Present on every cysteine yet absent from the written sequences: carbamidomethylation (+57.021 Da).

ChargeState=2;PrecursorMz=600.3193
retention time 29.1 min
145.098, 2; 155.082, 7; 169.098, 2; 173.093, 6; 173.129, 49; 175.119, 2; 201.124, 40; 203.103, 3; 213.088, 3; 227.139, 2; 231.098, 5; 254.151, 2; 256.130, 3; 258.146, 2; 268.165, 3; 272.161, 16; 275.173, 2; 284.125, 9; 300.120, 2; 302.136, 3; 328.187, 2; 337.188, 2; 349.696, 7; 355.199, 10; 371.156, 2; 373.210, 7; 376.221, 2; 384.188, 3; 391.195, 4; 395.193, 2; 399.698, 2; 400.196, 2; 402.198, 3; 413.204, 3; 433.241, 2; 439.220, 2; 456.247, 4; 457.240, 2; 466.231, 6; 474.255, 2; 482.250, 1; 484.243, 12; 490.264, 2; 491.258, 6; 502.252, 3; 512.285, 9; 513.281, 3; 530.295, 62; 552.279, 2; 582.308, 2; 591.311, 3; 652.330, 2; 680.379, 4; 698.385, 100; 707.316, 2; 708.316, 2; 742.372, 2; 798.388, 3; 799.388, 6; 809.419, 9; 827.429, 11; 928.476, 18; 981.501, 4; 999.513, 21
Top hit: SLATEPAPGTQK
Chance of being right: 0.99
Other possibilities: none close
Mods: none; Elemental formula: C51H86N14O19; Precursor error: +3.9 ppm; Matched intensity: 88%; Order not fixed by the main ion series: S1-L2, P6-A7, Q11-K12
Marked peaks:
ion	m/z
y2	275.173
y3	376.221
y4	433.241
y5	530.295
y7	698.385
y7++	349.696
y8	827.429
y9	928.476
y10	999.513
b2	201.124
b3	272.161
b4	373.210
b5	502.252
y2-NH3	258.146
y5-H2O	512.285
y7-H2O	680.379
y8-H2O	809.419
y10-H2O	981.501
y10-H2O++	491.258
b3-H2O	254.151
b4-H2O	355.199
b5-H2O	484.243
b7-H2O	652.330
a2	173.129
a5	474.255
parent-H2O++	591.311
int AT-CO	145.098
int PG	155.082
int PA	169.098
int AT	173.093
int TE-CO	203.103
int TE-H2O	213.088
int TE	231.098
int PGT	256.130
int ATE-H2O	284.125
int ATE	302.136
int PGTQ	384.188
int EPAP	395.193
int PAPGTQ	552.279

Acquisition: The sample material stems from Homo sapiens. Note that fragmentation was by HCD.